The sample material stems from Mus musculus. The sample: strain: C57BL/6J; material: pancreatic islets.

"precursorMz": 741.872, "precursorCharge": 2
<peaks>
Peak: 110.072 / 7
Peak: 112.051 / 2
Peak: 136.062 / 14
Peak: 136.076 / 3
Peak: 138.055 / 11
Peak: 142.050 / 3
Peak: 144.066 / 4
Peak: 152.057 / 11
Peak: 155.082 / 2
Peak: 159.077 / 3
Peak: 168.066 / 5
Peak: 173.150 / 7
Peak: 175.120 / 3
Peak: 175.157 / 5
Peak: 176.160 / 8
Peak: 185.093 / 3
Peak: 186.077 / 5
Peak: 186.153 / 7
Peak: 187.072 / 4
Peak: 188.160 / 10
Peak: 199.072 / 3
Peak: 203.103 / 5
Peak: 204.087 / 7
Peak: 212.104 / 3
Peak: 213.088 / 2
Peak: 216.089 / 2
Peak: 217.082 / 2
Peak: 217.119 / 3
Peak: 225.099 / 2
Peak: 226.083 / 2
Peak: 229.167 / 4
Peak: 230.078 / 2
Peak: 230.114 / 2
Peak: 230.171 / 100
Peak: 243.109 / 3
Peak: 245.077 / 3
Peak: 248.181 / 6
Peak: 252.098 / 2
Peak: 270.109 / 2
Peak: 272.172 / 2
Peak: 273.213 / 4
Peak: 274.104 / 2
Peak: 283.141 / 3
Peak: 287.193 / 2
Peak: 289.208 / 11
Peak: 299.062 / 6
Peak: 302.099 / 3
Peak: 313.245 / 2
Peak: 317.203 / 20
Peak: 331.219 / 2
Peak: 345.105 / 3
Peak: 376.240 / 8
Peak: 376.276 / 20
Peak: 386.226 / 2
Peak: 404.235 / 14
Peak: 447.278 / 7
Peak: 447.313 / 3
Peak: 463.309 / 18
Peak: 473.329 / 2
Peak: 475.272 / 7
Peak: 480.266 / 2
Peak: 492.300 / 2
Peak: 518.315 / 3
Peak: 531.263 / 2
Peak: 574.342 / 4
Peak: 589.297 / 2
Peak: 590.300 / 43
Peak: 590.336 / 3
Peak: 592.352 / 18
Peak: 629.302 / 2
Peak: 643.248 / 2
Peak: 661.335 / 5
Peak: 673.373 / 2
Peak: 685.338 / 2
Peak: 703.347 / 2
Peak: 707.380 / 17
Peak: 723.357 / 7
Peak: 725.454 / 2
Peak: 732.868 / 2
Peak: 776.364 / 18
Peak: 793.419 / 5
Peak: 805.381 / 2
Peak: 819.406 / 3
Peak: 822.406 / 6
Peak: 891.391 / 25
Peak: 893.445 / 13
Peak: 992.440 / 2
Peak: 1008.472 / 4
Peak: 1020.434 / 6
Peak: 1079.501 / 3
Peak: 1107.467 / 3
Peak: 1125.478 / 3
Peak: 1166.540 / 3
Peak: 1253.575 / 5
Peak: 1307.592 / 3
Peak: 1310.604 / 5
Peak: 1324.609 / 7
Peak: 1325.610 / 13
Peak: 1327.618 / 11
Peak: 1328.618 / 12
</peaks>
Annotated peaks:
376.276 → y(1)
463.309 → y(2)
592.352 → y(3)
707.380 → y(4)
822.406 → y(5)
893.445 → y(6)
1008.472 → y(7)
1079.501 → y(8)
1166.540 → y(9)
317.203 → b(1)
404.235 → b(2)
475.272 → b(3)
590.300 → b(4)
661.335 → b(5)
776.364 → b(6)
891.391 → b(7)
1020.434 → b(8)
1107.467 → b(9)
574.342 → y(3)-H2O
805.381 → y(5)-NH3
386.226 → b(2)-H2O
289.208 → a(1)
376.240 → a(2)
447.278 → a(3)
992.440 → a(8)
732.868 → p-H2O²⁺
159.077 → internal SA
187.072 → internal AD
199.072 → internal ES-H2O
217.082 → internal ES
245.077 → internal N(deam)E
274.104 → internal SAD
302.099 → internal DAN(deam)
230.171 → whole tag
Top hit: (tmt)-SSADAN(deam)N(deam)ESK(tmt)
Confidence in the match: high
Mods: a TMT 6/10/11-plex tag on the N-terminus, deamidation on N6, deamidation on N7 and a TMT 6/10/11-plex tag on K10; Molecular formula: C54[13C]8H101N13[15N]2O26; Share of listed intensity explained: 58%; Bond coverage: 9 of 9; Neutral mass: 1481.729 Da; Stretches of unproven order: none